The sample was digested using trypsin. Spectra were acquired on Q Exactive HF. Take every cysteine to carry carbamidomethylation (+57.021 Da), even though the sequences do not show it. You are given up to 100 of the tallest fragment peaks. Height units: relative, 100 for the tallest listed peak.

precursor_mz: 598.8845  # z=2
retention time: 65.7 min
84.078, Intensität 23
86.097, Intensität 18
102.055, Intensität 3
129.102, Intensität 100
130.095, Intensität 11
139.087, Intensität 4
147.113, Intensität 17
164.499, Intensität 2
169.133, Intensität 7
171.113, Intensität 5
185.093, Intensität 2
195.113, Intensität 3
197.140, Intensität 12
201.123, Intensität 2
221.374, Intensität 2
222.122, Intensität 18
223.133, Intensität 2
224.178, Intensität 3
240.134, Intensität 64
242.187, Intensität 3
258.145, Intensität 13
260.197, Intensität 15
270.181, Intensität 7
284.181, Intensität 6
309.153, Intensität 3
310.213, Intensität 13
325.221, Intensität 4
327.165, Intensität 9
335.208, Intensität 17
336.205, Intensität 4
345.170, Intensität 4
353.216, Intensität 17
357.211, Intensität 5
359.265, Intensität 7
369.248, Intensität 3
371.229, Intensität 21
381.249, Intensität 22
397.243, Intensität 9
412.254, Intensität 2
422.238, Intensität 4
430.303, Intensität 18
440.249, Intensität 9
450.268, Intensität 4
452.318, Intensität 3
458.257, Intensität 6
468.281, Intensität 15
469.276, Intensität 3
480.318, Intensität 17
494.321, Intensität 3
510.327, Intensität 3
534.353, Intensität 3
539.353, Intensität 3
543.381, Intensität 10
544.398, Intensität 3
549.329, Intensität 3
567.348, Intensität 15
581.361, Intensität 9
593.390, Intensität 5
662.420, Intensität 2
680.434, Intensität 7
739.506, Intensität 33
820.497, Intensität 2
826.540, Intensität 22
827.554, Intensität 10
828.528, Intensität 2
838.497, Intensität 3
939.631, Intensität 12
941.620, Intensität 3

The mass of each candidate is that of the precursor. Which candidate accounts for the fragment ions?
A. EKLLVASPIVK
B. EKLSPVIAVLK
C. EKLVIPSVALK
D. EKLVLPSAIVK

B

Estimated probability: 99%
Fragment assignments:
Imm-L/I: 86.097
a1: 102.055
y1-H2O: 129.102
y1: 147.113
int. AV: 171.113
int. SP: 185.093
int. LS: 201.123
b2-H2O: 240.134
y2-H2O: 242.187
b2: 258.145
y2: 260.197
int. PVI: 310.213
b3-H2O: 353.216
y3: 359.265
b3: 371.229
int. PVIA: 381.249
int. LSPV: 397.243
y4: 430.303
b4-H2O: 440.249
b4: 458.257
int. PVIAV: 480.318
y5: 543.381
y7: 739.506
b8-H2O: 820.497
y8: 826.540
b8: 838.497
y9: 939.631